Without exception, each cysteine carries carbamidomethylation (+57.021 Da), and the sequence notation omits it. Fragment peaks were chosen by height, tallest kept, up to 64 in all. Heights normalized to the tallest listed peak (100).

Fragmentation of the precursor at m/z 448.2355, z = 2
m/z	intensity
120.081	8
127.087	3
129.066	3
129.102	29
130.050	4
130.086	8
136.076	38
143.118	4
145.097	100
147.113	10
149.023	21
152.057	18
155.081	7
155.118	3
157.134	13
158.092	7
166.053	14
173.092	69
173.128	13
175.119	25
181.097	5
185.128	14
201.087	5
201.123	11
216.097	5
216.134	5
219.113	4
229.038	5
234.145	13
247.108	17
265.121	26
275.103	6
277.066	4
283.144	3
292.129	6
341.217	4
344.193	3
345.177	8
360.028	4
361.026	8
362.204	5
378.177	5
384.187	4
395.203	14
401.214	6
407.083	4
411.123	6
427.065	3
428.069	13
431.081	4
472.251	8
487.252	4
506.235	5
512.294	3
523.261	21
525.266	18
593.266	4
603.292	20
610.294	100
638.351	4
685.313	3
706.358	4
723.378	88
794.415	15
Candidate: TALSQGYR
Certainty: high
Close rivals: none found
Formula: C38H62N12O13
Precursor mass error: +0.6 ppm
Share of listed intensity explained: 61%
From protein: Tyrosine-protein kinase Lyn (LYN, P07948)
Protein's organism: Homo sapiens
Order not shown by the fragments: G6-Y7
Fragment matches: 610.29 y5, 145.10 a2, 723.38 y6, 173.09 b2, 136.08 imm. Y, 175.12 y1, 523.26 y4, 794.42 y7, 395.20 y3, 185.13 internal-AL, 157.13 internal-AL-CO, 173.13 internal-LS-CO, 201.12 internal-LS, 155.08 b2-H2O, 158.09 y1-NH3, 378.18 y3-NH3, 506.24 y4-NH3, 216.10 internal-SQ, 593.27 y5-NH3, 706.36 y6-NH3

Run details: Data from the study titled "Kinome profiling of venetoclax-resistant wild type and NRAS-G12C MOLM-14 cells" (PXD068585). Sample from Homo sapiens. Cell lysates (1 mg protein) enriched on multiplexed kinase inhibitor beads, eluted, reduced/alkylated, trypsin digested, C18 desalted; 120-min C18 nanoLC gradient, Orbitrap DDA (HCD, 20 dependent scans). Recorded for this sample: strain: MOLM-14; material: cells; genotype: NRAS G12C; extract: multiplexed kinase inhibitor bead enrichment. Digestion: trypsin. Tandem mass spectra were obtained on Q Exactive HF by means of HCD fragmentation.